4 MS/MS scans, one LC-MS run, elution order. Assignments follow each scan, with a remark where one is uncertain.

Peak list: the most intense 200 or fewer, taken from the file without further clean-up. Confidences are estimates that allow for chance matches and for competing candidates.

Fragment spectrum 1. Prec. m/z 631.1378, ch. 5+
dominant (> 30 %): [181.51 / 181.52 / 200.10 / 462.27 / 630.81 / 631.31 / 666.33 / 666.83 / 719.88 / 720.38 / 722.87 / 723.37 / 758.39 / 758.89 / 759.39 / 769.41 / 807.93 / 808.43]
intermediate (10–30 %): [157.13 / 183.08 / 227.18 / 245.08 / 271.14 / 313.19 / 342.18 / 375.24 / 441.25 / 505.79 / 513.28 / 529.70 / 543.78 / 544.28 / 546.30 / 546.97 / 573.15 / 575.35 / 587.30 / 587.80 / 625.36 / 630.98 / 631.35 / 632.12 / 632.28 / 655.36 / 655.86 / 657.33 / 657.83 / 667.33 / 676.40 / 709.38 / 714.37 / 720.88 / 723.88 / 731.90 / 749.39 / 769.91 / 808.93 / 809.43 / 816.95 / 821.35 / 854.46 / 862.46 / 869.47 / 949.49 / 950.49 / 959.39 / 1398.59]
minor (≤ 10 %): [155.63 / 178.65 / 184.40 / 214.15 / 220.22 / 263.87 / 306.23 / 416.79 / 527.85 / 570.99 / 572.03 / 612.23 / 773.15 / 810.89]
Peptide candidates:
* AQAAVALEKQALDEVVALASSHSDATLSSLR	firm, 99%
Monoisotopic mass: 3150.6521 Da
Fragment annotation: 183.08 b2-NH3, 200.10 b2, 245.08 internal DE, 271.14 b3, 313.19 internal QAL, 342.18 b4, 375.24 y3, 441.25 b5, 462.27 y4, 505.79 b10++, 543.78 y10++, 544.28 y10++ 13C, 575.35 y5, 587.30 y11++, 587.80 y11++ 13C, 625.36 b7, 655.36 b13++, 655.86 b13++ 13C, 657.33 y13-H2O++, 657.83 y13-H2O++ 13C, 666.33 y13++, 666.83 y13++ 13C, 667.33 y13++ 13C2, 676.40 y6, 719.88 b14++, 720.38 b14++ 13C, 720.88 b14++ 13C2, 722.87 y14++, 723.37 y14++ 13C, 723.88 y14++ 13C2, 749.39 y15-H2O++, 758.39 y15++, 758.89 y15++ 13C, 759.39 y15++ 13C2, 769.41 b15++, 769.91 b15++ 13C, 807.93 y16++, 808.43 y16++ 13C, 808.93 y16++ 13C2, 809.43 y16++ 13C3, 854.46 b17++, 862.46 y8, 949.49 y9, 950.49 y9 13C

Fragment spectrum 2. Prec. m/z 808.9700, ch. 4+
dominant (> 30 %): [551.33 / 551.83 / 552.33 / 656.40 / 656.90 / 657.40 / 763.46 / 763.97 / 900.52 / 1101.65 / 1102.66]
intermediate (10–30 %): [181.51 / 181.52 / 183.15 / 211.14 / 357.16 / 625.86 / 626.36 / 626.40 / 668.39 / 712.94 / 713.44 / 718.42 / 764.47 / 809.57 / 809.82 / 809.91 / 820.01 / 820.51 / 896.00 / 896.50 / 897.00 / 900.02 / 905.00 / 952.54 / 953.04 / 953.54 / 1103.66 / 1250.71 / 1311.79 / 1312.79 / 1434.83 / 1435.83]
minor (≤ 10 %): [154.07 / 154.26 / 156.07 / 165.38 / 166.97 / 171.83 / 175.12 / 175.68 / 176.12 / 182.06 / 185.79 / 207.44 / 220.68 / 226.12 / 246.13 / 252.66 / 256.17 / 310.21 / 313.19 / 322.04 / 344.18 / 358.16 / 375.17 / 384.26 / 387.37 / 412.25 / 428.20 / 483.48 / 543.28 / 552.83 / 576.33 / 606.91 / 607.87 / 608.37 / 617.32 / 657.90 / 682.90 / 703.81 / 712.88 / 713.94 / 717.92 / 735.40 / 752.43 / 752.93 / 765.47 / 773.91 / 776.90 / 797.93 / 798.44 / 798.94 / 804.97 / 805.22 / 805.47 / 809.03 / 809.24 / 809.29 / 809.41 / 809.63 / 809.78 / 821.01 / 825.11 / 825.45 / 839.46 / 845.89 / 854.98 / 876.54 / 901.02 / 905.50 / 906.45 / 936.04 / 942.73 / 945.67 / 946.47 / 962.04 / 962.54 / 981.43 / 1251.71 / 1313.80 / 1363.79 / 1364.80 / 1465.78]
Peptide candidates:
* VGVGVPRLELTELAC[+57.0215]LTLPIPQLHGALLPR	firm, 99%
Monoisotopic mass: 3231.8530 Da
Fragment annotation: 175.12 y1, 183.15 internal LP-CO, 211.14 internal LP, 226.12 internal PQ, 256.17 b3, 313.19 b4, 344.18 internal ELT, 357.16 internal C[+57.0215]LT-H2O, 358.16 internal C[+57.0215]LT-H2O 13C, 375.17 internal C[+57.0215]LT, 384.26 a5, 412.25 b5, 551.33 y10++, 551.83 y10++ 13C, 552.33 y10++ 13C2, 552.83 y10++ 13C3, 607.87 y11++, 608.37 y11++ 13C, 625.86 b12++, 626.36 b12++ 13C, 626.40 y6, 656.40 y12++, 656.90 y12++ 13C, 657.40 y12++ 13C2, 657.90 y12++ 13C3, 712.94 y13++, 713.44 y13++ 13C, 713.94 y13++ 13C2, 717.92 b14++, 718.42 b14++ 13C, 763.46 y7, 764.47 y7 13C, 765.47 y7 13C2, 797.93 b15++, 798.44 b15++ 13C, 798.94 b15++ 13C2, 820.01 y15++, 820.51 y15++ 13C, 821.01 y15++ 13C2, 876.54 y8, 896.00 b17-H2O++, 896.50 b17-H2O++ 13C, 897.00 b17-H2O++ 13C2, 900.02 y16++, 905.00 b17++, 905.50 b17++ 13C, 952.54 b18-H2O++, 953.04 b18-H2O++ 13C, 953.54 b18-H2O++ 13C2, 1101.65 y10, 1102.66 y10 13C, 1103.66 y10 13C2, 1250.71 b12, 1251.71 b12 13C, 1311.79 y12, 1312.79 y12 13C, 1313.80 y12 13C2, 1363.79 b13, 1364.80 b13 13C, 1434.83 b14, 1435.83 b14 13C

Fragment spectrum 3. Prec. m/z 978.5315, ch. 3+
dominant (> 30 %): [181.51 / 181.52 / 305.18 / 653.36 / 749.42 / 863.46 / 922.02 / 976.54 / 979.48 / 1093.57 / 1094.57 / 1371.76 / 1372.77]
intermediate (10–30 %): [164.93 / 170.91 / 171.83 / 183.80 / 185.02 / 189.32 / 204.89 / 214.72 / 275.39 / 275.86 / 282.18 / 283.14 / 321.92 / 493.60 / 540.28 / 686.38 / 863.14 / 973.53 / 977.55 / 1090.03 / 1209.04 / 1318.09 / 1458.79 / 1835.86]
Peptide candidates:
* LGTGASALFFQPLATSPANILNPTFVSAK	good, 90%
Monoisotopic mass: 2932.5698 Da
Fragment annotation: 282.18 internal PLA, 283.14 internal PAN, 305.18 y3, 540.28 b7-H2O, 653.36 b8-H2O, 686.38 y13++, 749.42 y7, 863.46 y8, 976.54 y9, 977.55 y9 13C, 1093.57 b11, 1094.57 b11 13C, 1371.76 y13, 1372.77 y13 13C, 1458.79 y14

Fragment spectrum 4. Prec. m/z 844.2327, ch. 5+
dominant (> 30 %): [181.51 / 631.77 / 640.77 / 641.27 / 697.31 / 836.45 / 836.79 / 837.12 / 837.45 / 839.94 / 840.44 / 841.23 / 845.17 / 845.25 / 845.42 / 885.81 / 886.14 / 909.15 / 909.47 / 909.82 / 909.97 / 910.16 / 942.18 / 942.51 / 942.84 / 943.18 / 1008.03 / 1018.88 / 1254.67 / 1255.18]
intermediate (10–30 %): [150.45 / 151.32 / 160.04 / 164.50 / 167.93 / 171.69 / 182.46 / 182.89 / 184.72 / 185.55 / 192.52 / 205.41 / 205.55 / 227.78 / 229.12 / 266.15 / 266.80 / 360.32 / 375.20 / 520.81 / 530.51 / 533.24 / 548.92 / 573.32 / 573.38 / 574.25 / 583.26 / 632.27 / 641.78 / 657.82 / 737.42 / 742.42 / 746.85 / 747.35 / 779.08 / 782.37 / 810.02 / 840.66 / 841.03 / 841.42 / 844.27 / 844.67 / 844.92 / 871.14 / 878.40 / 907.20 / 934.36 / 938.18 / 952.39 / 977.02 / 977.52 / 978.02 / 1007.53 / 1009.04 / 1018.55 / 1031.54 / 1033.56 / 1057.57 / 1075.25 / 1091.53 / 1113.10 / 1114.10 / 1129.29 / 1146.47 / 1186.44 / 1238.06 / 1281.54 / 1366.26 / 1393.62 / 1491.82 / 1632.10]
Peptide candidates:
* QSDRYDADLTDLVAFPSVSALPDHLPHLLAAADWLVER	tentative, 60%
Fragment annotation: 574.25 b10-H2O++, 583.26 b10++, 631.77 b11-H2O++, 632.27 b11-H2O++ 13C, 640.77 b11++, 641.27 b11++ 13C, 641.78 b11++ 13C2, 697.31 b12++, 746.85 b13++, 747.35 b13++ 13C, 782.37 b14++, 836.45 y23+++, 836.79 y23+++ 13C, 837.12 y23+++ 13C2, 837.45 y23+++ 13C3, 909.15 y25+++, 934.36 b8-NH3, 942.18 y26+++, 942.51 y26+++ 13C, 942.84 y26+++ 13C2, 943.18 y26+++ 13C3, 977.02 y17++, 977.52 y17++ 13C, 978.02 y17++ 13C2, 1033.56 y18++, 1393.62 b12

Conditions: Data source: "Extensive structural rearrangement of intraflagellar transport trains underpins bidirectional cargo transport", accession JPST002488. Derived from Chlamydomonas reinhardtii. Recorded for this sample: strain: CC-4422 (dhc1b-3, mt+); genotype: dhc1b-3 temperature-sensitive dynein-2 heavy chain mutant; material: cilia; treatment: 34 °C for 10 hours, in situ DSSO cross-linking; medium: Tris-acetate-phosphate (TAP); extract: DSSO cross-linked peptides, size exclusion chromatography fraction; fraction: SEC B2. Peptides were produced with trypsin as the protease. Spectra were acquired on Orbitrap Eclipse.